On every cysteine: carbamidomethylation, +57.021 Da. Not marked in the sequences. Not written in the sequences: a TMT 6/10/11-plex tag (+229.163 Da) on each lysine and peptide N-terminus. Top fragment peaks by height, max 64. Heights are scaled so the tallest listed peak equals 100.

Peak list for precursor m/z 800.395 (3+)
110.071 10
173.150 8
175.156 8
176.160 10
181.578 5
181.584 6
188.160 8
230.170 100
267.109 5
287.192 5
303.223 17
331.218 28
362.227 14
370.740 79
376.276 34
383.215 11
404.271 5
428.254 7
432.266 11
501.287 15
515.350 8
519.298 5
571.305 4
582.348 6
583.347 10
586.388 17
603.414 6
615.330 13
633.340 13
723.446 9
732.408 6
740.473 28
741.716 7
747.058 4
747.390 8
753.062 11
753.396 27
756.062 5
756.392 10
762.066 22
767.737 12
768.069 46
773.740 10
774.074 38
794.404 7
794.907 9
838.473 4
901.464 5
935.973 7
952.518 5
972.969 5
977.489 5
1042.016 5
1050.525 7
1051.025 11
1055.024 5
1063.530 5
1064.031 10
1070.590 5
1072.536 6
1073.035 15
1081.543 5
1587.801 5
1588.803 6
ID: TTSNVS[+79.9663]TNNTTNDHARK, probability 60% or TTSNVST[+79.9663]NNTTNDHARK, probability 25% or TTSNVSTNNT[+79.9663]TNDHARK, probability 15%
The fragments leave the site open.
Assignments for the first candidate:
110.07,immonium H
230.17,cleaved tag
303.22,a1
331.22,b1
362.23,y4-NH3^2+
370.74,y4^2+
376.28,y1
404.27,a2
428.25,y5^2+
432.27,b2
501.29,b3-H2O
515.35,y2-NH3
519.30,b3
586.39,y3-NH3
603.41,y3
615.33,b4-H2O
633.34,b4
723.45,y4-NH3
732.41,b5
740.47,y4
767.74,prec-H3PO4^3+
838.47,y5-NH3
952.52,y6-NH3
1070.59,y7

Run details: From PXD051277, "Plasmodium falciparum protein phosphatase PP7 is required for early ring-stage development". The origin of the sample is Plasmodium falciparum 3D7. Sample details: strain: 3D7 DiCre PP7-HA:loxP; material: schizonts (saponin-lysed parasite pellet); medium: RPMI 1640 with Albumax II in human erythrocytes; extract: SMOAC phosphopeptide enrichment, basic reversed-phase fractionation; tmt channels: vehicle (DMSO) vs rapamycin-induced PP7 disruption, 5 each; fraction: fraction 4. The protein sample was treated with trypsin for digestion. The mass spectrometer used was Orbitrap Eclipse, with HCD as the fragmentation method.